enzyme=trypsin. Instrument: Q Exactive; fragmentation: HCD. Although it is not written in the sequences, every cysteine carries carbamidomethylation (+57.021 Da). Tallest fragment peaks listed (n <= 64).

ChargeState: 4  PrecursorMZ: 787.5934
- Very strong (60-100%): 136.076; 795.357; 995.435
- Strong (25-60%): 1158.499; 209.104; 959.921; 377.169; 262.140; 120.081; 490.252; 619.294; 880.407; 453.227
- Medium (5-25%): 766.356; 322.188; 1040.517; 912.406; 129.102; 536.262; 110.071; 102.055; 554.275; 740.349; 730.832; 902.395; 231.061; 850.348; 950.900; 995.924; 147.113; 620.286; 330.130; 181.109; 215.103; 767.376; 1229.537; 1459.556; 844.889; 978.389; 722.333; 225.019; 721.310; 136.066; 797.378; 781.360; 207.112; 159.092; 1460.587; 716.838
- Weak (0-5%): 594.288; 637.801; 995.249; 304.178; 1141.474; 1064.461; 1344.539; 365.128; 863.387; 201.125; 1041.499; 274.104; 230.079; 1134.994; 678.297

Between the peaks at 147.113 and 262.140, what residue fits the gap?
The residue matching the gap of 115.027 is aspartate (D), residue mass 115.027.

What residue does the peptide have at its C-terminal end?
Lysine, i.e. K.

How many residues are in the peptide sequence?
27 residues.

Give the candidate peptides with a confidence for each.
HALMTWGDKFSGEEVDDAYDNFEIDDK
Assignment confidence: firm
Lower-ranked matches: none found

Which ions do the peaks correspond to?
- 102.055: Imm-E
- 110.071: Imm-H
- 120.081: Imm-F
- 129.102: y1-H2O
- 136.076: Imm-Y
- 147.113: y1
- 159.092: Imm-W
- 181.109: a2
- 209.104: b2
- 215.103: int VD
- 230.079: int DN
- 231.061: int DD
- 262.140: y2
- 274.104: int SGE
- 304.178: b3-H2O
- 322.188: b3
- 330.130: int VDD
- 377.169: y3
- 453.227: b4
- 490.252: y4
- 536.262: b5-H2O
- 554.275: b5
- 594.288: b10++
- 619.294: y5
- 637.801: b11++
- 730.832: b13++
- 740.349: b6
- 766.356: y6
- 795.357: b14++
- 797.378: b7
- 844.889: b15++
- 863.387: y7-NH3
- 880.407: y7
- 902.395: b16++
- 912.406: b8
- 959.921: b17++
- 995.435: y8
- 1141.474: y9-NH3
- 1158.499: y9
- 1229.537: y10

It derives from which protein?
Putative Per a 8 allergen variant (A0A2P0XIZ1), residues 155 to 181 (not unique: other genes encoding it, 2).